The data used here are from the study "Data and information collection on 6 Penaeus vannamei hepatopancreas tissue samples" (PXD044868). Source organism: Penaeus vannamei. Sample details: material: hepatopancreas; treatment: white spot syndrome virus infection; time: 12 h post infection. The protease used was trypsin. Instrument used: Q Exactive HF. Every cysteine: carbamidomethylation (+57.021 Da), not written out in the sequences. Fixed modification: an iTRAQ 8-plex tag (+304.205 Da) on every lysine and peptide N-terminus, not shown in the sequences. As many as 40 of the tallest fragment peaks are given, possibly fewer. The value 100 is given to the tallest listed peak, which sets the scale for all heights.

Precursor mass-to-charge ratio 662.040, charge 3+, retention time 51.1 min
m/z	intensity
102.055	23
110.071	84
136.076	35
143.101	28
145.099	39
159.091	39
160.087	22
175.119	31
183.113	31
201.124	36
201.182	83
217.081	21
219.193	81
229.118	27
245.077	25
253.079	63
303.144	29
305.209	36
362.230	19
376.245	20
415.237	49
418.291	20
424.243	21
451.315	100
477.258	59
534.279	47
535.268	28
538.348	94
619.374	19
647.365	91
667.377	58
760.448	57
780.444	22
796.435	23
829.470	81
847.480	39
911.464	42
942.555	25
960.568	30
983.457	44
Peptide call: GN[+0.9840]GIISLLDEESK
Chance of being right: 99%
Modifications: deamidation on N2
Formula: C72[13C]14H146N20[15N]2O30
Matched intensity: 54%
Cleavages seen: 11 of 12
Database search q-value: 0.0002
Protein match: Myosin heavy chain 95F (C7M84_004924, A0A3R7N3Q3)
Species: Penaeus vannamei
Residues whose order the peaks leave open: none
Fragment matches:
102.055 → imm E
183.113 → IS-H2O internal
201.124 → IS internal
217.081 → ES internal
229.118 → LD internal
245.077 → DE internal
305.209 → cleaved tag
362.230 → b1+
451.315 → y1+
477.258 → b2+
534.279 → b3+
538.348 → y2+
619.374 → a4+
647.365 → b4+
760.448 → b5+
796.435 → y4+
829.470 → b6-H2O+
847.480 → b6+
911.464 → y5+
942.555 → b7-H2O+
960.568 → b7+